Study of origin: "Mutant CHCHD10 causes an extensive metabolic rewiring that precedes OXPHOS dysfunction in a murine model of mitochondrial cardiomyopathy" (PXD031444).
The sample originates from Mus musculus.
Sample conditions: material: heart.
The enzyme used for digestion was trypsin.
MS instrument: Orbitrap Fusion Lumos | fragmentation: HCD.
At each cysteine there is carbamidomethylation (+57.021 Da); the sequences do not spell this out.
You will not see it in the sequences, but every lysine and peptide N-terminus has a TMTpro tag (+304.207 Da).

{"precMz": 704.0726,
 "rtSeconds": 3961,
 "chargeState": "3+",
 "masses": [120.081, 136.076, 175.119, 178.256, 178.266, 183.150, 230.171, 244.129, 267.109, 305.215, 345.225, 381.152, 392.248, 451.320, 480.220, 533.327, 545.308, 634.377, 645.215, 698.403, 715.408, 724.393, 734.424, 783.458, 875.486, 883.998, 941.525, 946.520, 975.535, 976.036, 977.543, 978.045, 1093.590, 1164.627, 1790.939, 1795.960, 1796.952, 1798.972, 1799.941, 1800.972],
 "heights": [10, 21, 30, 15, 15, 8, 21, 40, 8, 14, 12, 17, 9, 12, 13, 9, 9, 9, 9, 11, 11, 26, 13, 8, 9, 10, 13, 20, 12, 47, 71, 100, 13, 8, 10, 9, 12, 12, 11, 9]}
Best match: SLEAEKEAVAEAVR
ID confidence: probable, 90%
Modifications: only the fixed ones
Formula: C79[13C]14H158N20[15N]4O30
Precursor error: +1.6 ppm
Explained intensity: 16%
Bonds covered: 6 of 13
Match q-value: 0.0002
From protein: Serine--tRNA ligase, mitochondrial (Sars2, Q9JJL8)
Location: 105-118
Species: Mus musculus
Precursor neutral mass: 2109.196 Da
Residues whose order the peaks leave open: L2-E3, A4-E7, A8-V9, A10-E11, A12-V13
Peak annotations: 175.119 -> y1; 305.215 -> intact tag; 345.225 -> y3; 715.408 -> y7; 698.403 -> b7++; 392.248 -> b1; 634.377 -> b3; 545.308 -> y5; 783.458 -> b9++